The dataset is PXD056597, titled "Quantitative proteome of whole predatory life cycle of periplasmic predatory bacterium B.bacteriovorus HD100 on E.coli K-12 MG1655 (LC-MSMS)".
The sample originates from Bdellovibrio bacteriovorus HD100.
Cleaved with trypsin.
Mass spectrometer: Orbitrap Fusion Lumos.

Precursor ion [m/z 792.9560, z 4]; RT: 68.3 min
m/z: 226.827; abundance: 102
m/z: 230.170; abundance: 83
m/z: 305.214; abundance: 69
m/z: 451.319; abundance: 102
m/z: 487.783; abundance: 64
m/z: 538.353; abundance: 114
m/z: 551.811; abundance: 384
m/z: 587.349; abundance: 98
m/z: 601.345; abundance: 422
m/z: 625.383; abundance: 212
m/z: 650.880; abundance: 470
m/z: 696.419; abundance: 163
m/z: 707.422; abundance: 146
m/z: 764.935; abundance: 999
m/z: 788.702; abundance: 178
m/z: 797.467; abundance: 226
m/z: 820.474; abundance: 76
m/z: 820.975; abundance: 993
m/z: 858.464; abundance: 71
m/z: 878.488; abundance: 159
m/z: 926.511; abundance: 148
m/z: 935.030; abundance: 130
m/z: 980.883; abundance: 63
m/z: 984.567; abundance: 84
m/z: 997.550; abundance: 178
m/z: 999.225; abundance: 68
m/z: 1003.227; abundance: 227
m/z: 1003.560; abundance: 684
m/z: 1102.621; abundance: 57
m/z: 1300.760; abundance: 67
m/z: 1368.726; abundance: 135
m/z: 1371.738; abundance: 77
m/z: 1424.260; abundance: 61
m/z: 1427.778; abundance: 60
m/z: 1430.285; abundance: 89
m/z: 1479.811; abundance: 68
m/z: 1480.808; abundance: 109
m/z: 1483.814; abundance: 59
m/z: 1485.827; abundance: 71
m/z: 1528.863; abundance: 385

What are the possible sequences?
(tmtpro)-DREGIVQVVLDPNK(tmtpro)AETASSK(tmtpro)
Confidence in the match: 0.99
Close rivals: none found

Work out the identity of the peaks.
451.319: y1, 538.353: y2, 625.383: y3, 696.419: y4, 797.467: y5, 926.511: y6, 997.550: y7, 820.975: y10++, 878.488: y11++, 935.030: y12++, 984.567: y13++, 487.783: b6++, 1102.621: b7, 551.811: b7++, 601.345: b8++, 1300.760: b9, 650.880: b9++, 707.422: b10++, 1528.863: b11, 764.935: b11++, 858.464: b5-NH3, 788.702: precursor-NH3++++, 305.214: cleaved tag